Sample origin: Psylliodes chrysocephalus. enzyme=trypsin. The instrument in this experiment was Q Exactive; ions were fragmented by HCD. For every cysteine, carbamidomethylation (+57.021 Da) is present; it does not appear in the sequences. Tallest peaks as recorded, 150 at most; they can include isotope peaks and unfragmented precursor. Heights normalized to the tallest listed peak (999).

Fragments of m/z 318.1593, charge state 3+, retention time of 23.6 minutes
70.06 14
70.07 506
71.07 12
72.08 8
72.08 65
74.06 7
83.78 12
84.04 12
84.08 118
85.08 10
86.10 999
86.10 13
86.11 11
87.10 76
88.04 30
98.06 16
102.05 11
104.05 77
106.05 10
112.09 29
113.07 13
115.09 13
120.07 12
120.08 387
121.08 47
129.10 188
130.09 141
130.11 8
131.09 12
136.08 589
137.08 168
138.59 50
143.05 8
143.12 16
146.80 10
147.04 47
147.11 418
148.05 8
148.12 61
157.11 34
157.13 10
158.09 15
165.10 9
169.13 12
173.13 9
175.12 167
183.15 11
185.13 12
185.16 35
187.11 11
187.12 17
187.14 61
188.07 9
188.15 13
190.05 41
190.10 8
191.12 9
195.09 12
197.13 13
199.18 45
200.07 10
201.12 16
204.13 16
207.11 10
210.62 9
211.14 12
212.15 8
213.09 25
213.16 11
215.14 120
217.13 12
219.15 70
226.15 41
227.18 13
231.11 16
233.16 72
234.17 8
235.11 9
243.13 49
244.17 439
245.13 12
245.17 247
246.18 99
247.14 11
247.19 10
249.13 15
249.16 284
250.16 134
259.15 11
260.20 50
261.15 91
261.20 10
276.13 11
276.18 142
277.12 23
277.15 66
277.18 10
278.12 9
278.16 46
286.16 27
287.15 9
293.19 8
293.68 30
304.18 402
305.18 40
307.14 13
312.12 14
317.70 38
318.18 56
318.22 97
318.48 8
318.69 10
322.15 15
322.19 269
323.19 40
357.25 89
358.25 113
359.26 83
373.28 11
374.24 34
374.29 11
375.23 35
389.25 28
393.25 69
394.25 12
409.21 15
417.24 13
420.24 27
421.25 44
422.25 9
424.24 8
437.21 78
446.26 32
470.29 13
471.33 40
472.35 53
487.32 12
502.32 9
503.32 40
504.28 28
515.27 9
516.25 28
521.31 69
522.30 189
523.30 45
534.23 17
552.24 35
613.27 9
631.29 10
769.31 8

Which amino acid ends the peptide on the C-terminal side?
It is arginine (R).

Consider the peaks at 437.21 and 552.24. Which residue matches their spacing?
Difference 115.03, in line with aspartate (D) (residue mass 115.03).

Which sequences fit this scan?
RFPDDFR (confident, 98%)

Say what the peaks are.
175.12 y1, 322.19 y2, 437.21 y3, 552.24 y4, 304.18 b2, 516.25 b4, 631.29 b5, 157.11 y1-18, 158.09 y1-17, 534.23 y4-18, 287.15 b2-17, 613.27 b5-18, 307.14 b5-18(2+), 276.18 a2, 70.07 imm(P), 88.04 imm(D), 112.09 imm(R-17), 120.08 imm(F), 71.07 imm(P) iso1, 121.08 imm(F) iso1, 277.18 a2 iso1, 305.18 b2 iso1, 323.19 y2 iso1

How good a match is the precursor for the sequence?
Computed m/z 318.1594, giving -0.2 ppm error.

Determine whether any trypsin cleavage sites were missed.
1; cleavage was missed after R1.